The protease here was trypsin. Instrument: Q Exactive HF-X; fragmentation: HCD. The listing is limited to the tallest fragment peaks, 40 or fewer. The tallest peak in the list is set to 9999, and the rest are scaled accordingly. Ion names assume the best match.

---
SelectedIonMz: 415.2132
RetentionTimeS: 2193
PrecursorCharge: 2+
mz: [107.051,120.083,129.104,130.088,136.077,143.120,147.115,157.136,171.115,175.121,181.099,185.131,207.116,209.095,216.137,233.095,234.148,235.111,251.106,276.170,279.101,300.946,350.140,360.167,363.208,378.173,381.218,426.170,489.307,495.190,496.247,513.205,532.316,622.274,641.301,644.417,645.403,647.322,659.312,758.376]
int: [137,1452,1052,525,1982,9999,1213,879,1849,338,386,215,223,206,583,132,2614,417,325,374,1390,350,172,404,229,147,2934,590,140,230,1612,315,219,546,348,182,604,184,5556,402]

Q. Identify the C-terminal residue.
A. K, that is, lysine.

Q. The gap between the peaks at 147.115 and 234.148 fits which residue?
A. Difference 87.033, in line with serine (S) (residue mass 87.032).

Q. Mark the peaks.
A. 147.12 y(1), 234.15 y(2), 381.22 y(3), 496.25 y(4), 659.31 y(5), 758.38 y(6), 171.12 b(2), 129.10 y(1)-H2O, 130.09 y(1)-NH3, 216.14 y(2)-H2O, 363.21 y(3)-H2O, 641.30 y(5)-H2O, 143.12 a(2), 207.12 int FS-CO, 235.11 int FS, 251.11 int YD-CO, 279.10 int YD, 350.14 int DFS, 378.17 int VYD, 426.17 int YDF, 513.21 int YDFS, 120.08 immonium F, 136.08 immonium Y

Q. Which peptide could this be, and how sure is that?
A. AVYDFSK
Confidence: firm, 99%

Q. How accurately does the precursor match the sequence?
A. Calculated m/z: 415.2082; error: +12.1 ppm.

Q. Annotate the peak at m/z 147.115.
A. At m/z 147.115: y(1), corresponding to the last residue (K), charge 1+.

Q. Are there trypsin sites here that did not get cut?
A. Zero.